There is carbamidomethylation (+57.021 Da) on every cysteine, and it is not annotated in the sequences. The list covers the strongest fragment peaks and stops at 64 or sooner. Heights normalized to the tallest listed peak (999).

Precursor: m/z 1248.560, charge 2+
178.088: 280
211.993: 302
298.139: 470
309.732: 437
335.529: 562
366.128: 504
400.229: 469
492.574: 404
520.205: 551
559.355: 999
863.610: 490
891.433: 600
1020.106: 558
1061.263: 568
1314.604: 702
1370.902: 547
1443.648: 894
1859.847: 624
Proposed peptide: SYDATVESVTEFFEGCDVVSVR
Confidence: 0.90
Mods: only the fixed ones | Monoisotopic mass: 2495.1162 Da | Matched intensity: 49% | Bonds covered: 6 of 21 | From protein: Putative RNA-binding protein sce3 (MMYC01_207781, A0A175VX94) | Measured neutral mass: 2495.105 Da | Order not fixed by the main ion series: S1-D3, A4-V6, E7-T10, F12-E14, G15-D17, V18-R22
Peak annotations: 366.128 b3, 520.205 b5-H2O, 559.355 y5, 891.433 y8, 1314.604 y11, 1443.648 y12, 1859.847 y16

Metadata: The analysed material came from Madurella mycetomatis. The sample: strain: MM55; material: mycelia; treatment: iron limitation; time: 7 days; medium: iron-deplete yeast nitrogen base with glucose and glutamine, pH 6.5; extract: SDS lysate, FASP tryptic digest. Cleavage enzyme: trypsin. Fragment spectra were generated by HCD and measured on Q Exactive.